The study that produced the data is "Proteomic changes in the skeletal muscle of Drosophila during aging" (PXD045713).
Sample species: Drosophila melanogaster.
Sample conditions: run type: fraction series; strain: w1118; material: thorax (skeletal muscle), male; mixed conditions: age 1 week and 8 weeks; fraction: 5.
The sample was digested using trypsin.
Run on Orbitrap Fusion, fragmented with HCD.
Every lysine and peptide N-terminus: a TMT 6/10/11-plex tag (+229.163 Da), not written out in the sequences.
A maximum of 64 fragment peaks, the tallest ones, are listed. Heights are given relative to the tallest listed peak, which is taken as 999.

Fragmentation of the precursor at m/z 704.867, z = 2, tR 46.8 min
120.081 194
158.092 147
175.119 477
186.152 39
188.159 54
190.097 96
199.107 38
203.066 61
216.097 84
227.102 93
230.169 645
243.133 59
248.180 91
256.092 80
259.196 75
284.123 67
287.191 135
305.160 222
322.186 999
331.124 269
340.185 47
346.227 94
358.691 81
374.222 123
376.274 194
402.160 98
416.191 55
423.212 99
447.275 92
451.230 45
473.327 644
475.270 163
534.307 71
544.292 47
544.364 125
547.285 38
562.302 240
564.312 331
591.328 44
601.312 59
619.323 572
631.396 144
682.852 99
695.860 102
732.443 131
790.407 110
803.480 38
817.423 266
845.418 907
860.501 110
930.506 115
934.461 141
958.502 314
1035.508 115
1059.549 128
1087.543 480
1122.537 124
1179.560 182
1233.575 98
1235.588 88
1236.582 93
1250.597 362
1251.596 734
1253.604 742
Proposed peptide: GSTSGPELEFR
Confidence: confident, 99%
Mods: only the fixed ones
Chemical formula: C58[13C]4H98N15[15N]O21
Calculated monoisotopic mass: 1407.7197 Da
Bonds covered: 9 of 10
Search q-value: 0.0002
Protein: Short stop, isoform AD (shot, A0A0B4K869)
What each peak is: {"120.081": "immonium F", "158.092": "y1-NH3", "175.119": "y1", "199.107": "int(PE-CO)", "227.102": "int(PE)", "230.169": "whole tag", "243.133": "int(EL)", "259.196": "a1", "284.123": "int(GPE)", "287.191": "b1", "305.160": "y2-NH3", "322.186": "y2", "340.185": "int(PEL)", "346.227": "a2", "374.222": "b2", "447.275": "a3", "451.230": "y3", "475.270": "b3", "534.307": "a4", "544.292": "b4-H2O", "547.285": "y4-NH3", "562.302": "b4", "564.312": "y4", "591.328": "a5", "601.312": "b5-H2O", "619.323": "b5", "695.860": "parent-H2O++", "790.407": "y6", "817.423": "a7", "845.418": "b7", "930.506": "a8", "934.461": "y8", "958.502": "b8", "1035.508": "y9", "1059.549": "a9", "1087.543": "b9", "1122.537": "y10"}